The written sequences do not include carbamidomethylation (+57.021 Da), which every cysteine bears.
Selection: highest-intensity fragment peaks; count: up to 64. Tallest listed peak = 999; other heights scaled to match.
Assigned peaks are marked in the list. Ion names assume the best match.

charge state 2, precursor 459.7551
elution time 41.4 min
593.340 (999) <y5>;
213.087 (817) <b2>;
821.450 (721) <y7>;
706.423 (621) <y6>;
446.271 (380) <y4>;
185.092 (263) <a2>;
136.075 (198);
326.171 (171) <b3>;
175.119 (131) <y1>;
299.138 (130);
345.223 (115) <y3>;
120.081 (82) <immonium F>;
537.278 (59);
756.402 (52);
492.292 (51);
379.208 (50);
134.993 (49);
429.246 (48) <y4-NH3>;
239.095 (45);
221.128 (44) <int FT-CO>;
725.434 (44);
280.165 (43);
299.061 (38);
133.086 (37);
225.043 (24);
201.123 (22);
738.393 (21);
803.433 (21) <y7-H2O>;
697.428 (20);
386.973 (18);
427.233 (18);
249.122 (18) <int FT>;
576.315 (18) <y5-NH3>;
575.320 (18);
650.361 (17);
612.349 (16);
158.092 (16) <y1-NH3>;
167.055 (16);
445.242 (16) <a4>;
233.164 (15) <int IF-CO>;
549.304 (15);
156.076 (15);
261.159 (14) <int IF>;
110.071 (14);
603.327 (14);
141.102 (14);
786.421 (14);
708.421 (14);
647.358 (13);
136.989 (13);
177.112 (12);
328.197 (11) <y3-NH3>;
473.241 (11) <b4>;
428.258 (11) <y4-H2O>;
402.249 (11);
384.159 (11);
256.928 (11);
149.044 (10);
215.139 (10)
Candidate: PDIFTGLR
ID confidence: almost certain, 99%
Modified residues: none; Formula: C42H67N11O12; Calculated monoisotopic mass: 917.4971 Da; Precursor error: -1.5 ppm; Share of listed intensity explained: 79%; Cleavages seen: 6 of 7; Neutral mass: 917.496 Da; Order not fixed by the main ion series: G6-L7

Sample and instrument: In terms of species, the sample is from Homo sapiens. Cleaved with trypsin. Which fragmentation method? HCD.